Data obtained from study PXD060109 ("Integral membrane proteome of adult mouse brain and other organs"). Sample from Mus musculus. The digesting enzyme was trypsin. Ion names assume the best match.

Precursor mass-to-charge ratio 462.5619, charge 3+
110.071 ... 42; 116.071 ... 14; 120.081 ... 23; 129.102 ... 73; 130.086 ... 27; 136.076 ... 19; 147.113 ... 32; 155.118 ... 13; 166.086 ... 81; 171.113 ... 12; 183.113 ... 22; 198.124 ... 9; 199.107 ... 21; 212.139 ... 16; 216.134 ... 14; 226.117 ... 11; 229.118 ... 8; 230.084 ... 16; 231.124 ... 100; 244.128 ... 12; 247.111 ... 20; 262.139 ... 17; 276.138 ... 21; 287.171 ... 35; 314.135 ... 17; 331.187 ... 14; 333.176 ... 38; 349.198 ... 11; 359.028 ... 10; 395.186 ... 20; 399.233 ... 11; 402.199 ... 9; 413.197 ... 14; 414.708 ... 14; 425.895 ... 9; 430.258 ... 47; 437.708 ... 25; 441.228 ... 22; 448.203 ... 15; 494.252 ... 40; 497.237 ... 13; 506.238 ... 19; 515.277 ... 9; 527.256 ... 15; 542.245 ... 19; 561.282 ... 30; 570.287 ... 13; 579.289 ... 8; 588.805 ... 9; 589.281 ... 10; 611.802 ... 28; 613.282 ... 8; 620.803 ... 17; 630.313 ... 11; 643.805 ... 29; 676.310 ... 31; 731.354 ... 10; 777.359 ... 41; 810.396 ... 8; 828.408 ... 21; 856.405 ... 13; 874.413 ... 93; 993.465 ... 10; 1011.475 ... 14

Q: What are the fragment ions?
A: {"y(1) +K": 147.11, "y(2) +S(fo)": 262.14, "y(3) +A": 333.18, "y(4) +D": 448.20, "y(5) +L": 561.28, "y(6) +D": 676.31, "y(7) +T": 777.36, "y(8) +P": 874.41, "y(8)(2+)": 437.71, "y(9) +H": 1011.48, "y(9)(2+)": 506.24, "y(10)(2+) +K": 570.29, "y(11)(2+) +M(ox)": 643.81, "b(2) +VM(ox)": 247.11, "b(7)(2+)": 413.20, "b(9)(2+) +LD": 527.26, "y(1)-H2O": 129.10, "y(1)-NH3": 130.09, "y(2)-H2O": 244.13, "y(8)-H2O": 856.41, "y(9)-H2O": 993.47, "y(9)-H2O(2+)": 497.24, "y(11)-CH4SO(2+)": 611.80, "b(2)-CH4SO": 183.11, "b(4)-H2O": 494.25, "parent-CH4SO(3+)": 441.23, "internal PT-CO": 171.11, "internal PT": 199.11, "internal DL": 229.12, "internal M(ox)K": 276.14, "internal PTD": 314.14, "internal PTDLD": 542.25, "internal PTDLDA": 613.28, "imm(H)": 110.07}

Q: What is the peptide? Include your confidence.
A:
1. VM(ox)KHPTDLDAS(fo)K: high, 90%

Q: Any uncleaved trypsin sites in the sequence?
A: The peptide has 1, after K3.

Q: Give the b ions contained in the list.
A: b2, b7 and b9.